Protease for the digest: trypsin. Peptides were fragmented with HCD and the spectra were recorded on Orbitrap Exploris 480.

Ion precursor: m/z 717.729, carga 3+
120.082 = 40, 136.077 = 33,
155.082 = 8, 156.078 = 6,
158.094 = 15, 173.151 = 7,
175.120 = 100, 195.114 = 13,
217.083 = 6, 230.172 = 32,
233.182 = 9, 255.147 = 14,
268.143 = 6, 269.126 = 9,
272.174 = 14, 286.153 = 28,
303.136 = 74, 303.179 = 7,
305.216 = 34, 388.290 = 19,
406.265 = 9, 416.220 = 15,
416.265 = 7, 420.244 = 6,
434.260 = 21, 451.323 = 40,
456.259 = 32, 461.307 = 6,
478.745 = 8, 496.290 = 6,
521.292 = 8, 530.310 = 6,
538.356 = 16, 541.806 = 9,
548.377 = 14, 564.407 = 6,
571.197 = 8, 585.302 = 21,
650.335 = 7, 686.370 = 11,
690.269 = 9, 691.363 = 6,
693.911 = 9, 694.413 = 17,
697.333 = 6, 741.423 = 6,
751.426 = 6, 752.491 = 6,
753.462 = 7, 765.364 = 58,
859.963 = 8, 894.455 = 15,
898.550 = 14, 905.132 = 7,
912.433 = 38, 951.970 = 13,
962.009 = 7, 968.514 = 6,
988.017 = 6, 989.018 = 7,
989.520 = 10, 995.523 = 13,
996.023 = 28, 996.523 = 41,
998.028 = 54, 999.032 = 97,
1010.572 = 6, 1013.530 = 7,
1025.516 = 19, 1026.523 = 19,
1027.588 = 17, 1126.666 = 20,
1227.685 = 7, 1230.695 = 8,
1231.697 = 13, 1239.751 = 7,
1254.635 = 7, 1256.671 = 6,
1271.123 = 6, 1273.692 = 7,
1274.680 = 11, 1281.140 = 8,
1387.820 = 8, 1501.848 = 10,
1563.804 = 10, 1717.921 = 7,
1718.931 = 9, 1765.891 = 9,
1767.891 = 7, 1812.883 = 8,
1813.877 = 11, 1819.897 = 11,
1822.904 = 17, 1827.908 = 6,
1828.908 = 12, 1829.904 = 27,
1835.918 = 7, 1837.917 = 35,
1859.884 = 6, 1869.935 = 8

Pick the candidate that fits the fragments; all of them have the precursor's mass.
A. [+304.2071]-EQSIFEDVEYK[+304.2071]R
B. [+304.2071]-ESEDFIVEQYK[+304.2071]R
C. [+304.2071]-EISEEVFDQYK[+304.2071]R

Answer B: [+304.2071]-ESEDFIVEQYK[+304.2071]R.

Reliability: 0.99
Peak labels: immonium F 120.082, immonium Y 136.077, y1-NH3 158.094, y1 175.120, whole tag 305.216, a1 406.265, b1 434.260, b2 521.292, b3 650.335, y8++ 693.911, y9++ 751.426, y3-NH3 753.462, b4 765.364, y4 898.550, b5 912.433, y5-NH3 1010.572, b6 1025.516, b6 iso1 1026.523, y5 1027.588, y6 1126.666, y7 1239.751, y9 1501.848, y11 1717.921, y11 iso1 1718.931